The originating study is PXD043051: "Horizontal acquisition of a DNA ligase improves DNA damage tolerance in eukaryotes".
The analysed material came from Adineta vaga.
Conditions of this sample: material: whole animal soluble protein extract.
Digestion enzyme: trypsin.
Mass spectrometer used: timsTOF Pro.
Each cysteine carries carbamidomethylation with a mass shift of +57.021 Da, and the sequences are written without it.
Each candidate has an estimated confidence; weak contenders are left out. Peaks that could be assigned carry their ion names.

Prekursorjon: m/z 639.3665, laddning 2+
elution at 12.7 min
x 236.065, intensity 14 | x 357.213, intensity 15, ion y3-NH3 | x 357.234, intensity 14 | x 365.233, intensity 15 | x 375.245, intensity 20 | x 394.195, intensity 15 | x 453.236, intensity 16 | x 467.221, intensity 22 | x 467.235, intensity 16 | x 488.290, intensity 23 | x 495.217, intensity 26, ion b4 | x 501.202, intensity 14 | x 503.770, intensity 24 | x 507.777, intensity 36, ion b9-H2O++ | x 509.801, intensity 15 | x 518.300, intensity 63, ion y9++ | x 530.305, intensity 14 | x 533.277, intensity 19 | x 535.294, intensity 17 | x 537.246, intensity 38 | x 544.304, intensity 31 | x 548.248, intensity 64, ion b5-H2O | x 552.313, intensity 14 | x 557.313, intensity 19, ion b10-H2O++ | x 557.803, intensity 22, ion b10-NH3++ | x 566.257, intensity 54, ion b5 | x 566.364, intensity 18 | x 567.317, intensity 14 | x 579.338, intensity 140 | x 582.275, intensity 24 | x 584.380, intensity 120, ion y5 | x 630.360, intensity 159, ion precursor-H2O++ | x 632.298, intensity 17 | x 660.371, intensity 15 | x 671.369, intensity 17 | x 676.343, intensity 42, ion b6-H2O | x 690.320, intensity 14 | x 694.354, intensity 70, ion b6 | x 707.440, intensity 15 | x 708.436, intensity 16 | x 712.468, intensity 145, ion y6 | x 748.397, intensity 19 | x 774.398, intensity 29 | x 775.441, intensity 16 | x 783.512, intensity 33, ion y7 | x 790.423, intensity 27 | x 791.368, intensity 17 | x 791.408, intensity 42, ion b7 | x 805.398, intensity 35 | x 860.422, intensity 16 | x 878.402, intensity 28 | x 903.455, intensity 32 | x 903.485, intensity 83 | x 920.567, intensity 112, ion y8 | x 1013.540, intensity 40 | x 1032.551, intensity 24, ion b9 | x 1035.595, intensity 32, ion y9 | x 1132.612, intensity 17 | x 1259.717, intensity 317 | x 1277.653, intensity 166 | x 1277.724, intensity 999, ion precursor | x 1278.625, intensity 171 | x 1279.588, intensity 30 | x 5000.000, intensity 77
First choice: ELDHAKPIQVK (confidence 99%)
Formula: C57H96N16O17
Mass error: +3.5 ppm
Matched intensity: 54%
Residues the ladder does not order: E1-L2, I8-Q9, V10-K11